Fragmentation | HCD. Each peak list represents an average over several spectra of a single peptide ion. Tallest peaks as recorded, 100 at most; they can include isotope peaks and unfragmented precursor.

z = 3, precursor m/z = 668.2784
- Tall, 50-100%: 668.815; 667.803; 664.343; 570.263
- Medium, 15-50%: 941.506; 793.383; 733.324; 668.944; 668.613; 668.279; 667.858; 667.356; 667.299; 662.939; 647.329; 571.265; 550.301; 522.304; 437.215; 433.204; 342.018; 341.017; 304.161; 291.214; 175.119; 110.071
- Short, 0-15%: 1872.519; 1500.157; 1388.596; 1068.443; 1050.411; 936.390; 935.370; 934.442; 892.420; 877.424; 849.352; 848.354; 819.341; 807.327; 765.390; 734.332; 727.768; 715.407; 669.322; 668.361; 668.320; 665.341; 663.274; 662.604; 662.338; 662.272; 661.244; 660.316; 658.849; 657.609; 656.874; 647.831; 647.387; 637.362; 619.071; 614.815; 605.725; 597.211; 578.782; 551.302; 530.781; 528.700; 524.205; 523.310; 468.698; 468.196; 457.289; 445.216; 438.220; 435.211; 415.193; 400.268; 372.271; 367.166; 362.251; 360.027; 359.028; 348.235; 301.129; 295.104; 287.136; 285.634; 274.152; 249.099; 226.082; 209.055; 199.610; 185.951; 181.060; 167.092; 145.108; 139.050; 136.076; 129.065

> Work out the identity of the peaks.
- y1, 175.119
- y2, 304.161
- y3, 433.204
- y4, 570.263
- y4++, 285.634
- y5, 733.324
- y5++, 367.166
- y6, 848.354
- y7++, 468.196
- y8, 1050.411
- y9++, 605.725
- b1, 274.152
- b2, 437.215
- b3, 550.301
- b4, 664.343
- b5, 793.383
- b7, 1068.443
- y2-NH3, 287.136
- y3-H2O, 415.193
- y9-NH3++, 597.211
- y10-H2O++, 661.244
- b6-NH3, 936.390
- a3, 522.304
- a5, 765.390
- precursor-H2O+++, 662.272
- precursor+++, 668.279
- int(YH), 301.129
- imm. H, 110.071
- imm. Y, 136.076
- tag ion, 145.108
- b2 13C, 438.220
- y7++ 13C, 468.698
- a3 13C, 523.310
- b3 13C, 551.302
- y4 13C, 571.265
- precursor-H2O+++ 13C, 662.604
- precursor-H2O+++ 13C2, 662.939
- precursor-H2O+++ 13C3, 663.274
- b4 13C, 665.341
- precursor+++ 13C, 668.613
- precursor+++ 13C2, 668.944
- y5 13C, 734.332
- y6 13C, 849.352

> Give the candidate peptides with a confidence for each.
[iTRAQ4plex]-EYINEC[Carbamidomethyl]DSDYHEER, probability 0.99

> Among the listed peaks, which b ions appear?
b1, b2, b3, b4, b5 and b7.